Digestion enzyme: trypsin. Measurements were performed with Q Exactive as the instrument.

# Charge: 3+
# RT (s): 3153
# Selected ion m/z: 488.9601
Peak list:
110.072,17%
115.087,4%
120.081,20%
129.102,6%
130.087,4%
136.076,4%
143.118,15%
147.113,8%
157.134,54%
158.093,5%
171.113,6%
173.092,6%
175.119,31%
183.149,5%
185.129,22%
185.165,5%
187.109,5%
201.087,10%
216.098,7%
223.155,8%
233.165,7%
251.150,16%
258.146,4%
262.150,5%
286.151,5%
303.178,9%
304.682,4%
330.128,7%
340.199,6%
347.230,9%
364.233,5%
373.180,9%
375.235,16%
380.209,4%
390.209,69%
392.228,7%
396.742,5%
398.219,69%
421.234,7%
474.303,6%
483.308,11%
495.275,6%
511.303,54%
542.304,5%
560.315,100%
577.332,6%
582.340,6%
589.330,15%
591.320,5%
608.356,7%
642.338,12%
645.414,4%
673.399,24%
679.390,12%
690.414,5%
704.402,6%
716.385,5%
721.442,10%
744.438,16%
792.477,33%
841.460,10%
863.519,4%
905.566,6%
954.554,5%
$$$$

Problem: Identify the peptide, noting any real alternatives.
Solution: FIHIPIALAVSQR
Assignment confidence: 0.99
Other candidates: -

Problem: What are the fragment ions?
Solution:
* 560.315 = y5
* 398.219 = b3
* 390.209 = y3
* 157.134 = int. IA-CO
* 511.303 = b4
* 792.477 = b7
* 175.119 = y1
* 673.399 = y6
* 185.129 = int. IA
* 120.081 = F immonium
* 110.072 = H immonium
* 744.438 = y7
* 251.150 = int. IH
* 143.118 = int. AV-CO
* 483.308 = a4
* 721.442 = b6
* 303.178 = y2
* 373.180 = y3-NH3
* 223.155 = int. IH-CO
* 608.356 = b5
* 216.098 = int. SQ
* 233.165 = a2
* 905.566 = b8
* 171.113 = int. AV
* 364.233 = int. IHI
* 286.151 = y2-NH3
* 396.742 = b7++
* 542.304 = y5-H2O
* 158.093 = y1-NH3
* 187.109 = int. VS
* 304.682 = b5++
* 258.146 = int. AVS
* 380.209 = b3-H2O

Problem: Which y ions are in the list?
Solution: y1, y2, y3, y5, y6 and y7.

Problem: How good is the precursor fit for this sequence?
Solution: Calculation gives m/z 488.9610, hence an error of -1.9 ppm.